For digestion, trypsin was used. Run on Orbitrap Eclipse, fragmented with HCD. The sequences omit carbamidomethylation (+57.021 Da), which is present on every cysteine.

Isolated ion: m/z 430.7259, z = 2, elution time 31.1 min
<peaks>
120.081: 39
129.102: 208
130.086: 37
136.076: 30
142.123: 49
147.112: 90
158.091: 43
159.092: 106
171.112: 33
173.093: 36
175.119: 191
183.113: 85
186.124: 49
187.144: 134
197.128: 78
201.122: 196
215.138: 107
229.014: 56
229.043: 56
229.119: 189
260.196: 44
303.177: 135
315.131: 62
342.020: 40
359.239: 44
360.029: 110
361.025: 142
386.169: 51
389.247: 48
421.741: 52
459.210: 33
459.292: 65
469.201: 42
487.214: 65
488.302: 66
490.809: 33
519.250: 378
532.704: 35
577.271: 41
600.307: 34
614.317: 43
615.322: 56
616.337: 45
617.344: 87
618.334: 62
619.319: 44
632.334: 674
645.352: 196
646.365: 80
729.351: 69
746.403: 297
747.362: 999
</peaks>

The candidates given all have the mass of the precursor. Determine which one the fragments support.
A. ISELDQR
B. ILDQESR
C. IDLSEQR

C

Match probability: 98%
Peaks accounted for: 175.119 y1 +R; 303.177 y2 +Q; 519.250 y4 +SE; 632.334 y5 +L; 747.362 y6 +D; 229.119 b2 +ID; 158.091 y1-NH3; 729.351 y6-H2O; 201.122 a2